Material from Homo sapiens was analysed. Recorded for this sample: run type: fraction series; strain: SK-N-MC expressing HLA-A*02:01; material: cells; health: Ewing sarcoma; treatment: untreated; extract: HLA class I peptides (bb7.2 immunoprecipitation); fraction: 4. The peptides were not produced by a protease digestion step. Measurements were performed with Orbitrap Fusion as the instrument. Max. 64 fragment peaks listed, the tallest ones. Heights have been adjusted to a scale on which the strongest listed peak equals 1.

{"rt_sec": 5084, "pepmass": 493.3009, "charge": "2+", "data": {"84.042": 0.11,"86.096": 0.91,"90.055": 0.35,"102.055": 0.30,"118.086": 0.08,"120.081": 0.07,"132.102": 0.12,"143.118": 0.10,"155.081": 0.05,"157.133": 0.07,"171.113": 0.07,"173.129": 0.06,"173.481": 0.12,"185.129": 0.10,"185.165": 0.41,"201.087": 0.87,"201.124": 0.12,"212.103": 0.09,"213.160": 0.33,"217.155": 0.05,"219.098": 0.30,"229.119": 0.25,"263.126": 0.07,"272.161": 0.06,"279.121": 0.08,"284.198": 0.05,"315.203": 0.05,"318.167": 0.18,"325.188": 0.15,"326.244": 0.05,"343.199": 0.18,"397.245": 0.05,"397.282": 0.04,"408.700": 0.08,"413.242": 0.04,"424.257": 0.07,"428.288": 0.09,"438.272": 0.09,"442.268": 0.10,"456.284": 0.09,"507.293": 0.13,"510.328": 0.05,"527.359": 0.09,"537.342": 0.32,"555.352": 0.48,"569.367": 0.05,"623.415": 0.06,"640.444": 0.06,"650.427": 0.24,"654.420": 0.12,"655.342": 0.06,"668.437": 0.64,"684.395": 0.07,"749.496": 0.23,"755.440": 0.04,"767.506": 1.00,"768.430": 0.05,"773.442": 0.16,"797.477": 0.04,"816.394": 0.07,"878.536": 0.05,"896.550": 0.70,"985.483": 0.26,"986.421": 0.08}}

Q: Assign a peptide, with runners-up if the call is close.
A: LVLGTAIVEA [99%]

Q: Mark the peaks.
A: 86.096 is L/I immonium, 90.055 is y1+, 102.055 is E immonium, 143.118 is internal-LG-CO, 157.133 is internal-AI-CO, 171.113 is internal-LG, 185.129 is internal-AI, 185.165 is a2+, 201.087 is y2-H2O+, 201.124 is internal-VE-CO, 213.160 is b2+, 219.098 is y2+, 229.119 is internal-VE, 272.161 is internal-LGT, 284.198 is internal-AIV, 318.167 is y3+, 326.244 is b3+, 343.199 is internal-LGTA, 413.242 is y4-H2O+, 527.359 is a6+, 537.342 is b6-H2O+, 555.352 is b6+, 640.444 is a7+, 650.427 is b7-H2O+, 668.437 is b7+, 749.496 is b8-H2O+, 767.506 is b8+, 773.442 is y8+, 878.536 is b9-H2O+, 896.550 is b9+